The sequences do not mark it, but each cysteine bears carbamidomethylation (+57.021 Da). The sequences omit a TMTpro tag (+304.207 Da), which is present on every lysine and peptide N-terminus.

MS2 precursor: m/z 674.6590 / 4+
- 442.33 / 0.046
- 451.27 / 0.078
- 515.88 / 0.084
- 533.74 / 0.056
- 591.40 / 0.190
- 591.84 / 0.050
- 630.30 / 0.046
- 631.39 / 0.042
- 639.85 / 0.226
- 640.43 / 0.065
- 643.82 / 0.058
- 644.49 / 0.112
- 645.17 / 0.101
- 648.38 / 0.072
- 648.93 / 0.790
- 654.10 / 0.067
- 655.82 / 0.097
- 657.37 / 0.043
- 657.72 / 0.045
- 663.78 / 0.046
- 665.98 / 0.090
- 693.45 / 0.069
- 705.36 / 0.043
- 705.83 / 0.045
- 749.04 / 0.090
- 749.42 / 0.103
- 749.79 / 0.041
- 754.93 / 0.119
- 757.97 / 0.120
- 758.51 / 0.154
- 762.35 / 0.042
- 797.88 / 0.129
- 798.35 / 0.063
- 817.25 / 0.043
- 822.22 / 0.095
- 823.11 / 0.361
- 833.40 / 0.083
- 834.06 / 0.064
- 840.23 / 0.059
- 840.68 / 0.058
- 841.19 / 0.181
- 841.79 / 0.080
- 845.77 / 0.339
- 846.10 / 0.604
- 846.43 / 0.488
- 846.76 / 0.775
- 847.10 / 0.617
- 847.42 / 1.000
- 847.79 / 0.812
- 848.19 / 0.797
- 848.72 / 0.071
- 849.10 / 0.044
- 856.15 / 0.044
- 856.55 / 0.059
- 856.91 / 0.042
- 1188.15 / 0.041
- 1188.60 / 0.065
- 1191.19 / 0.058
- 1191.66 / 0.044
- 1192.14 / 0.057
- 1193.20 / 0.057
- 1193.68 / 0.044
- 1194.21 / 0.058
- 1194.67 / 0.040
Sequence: EVTKDEVNAAFKK
Estimated confidence: 90%
Modifications: only the fixed ones; Molecular formula: C97[13C]28H207N21[15N]8O34; Calculated monoisotopic mass: 2694.6062 Da; Share of listed intensity explained: 10%; Stretches of unproven order: V2-D5, N8-A9, F11-K12
Peak labels: 451.27: y1 | 515.88: y3^2 | 693.45: y7^2 | 757.97: y8^2 | 754.93: y12^3 | 591.40: b5^2 | 655.82: b6^2 | 705.36: b7^2 | 797.88: b9^2 | 833.40: b10^2

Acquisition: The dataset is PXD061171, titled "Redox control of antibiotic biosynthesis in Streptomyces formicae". Taxonomy: Streptomyces formicae. Sample details: material: whole-cell biomass; medium: SFM agar; time: 5 days growth. Digested with trypsin. Fragmentation: CID; instrument: Orbitrap Eclipse. The fragment scans are low resolution (about ±0.5 m/z).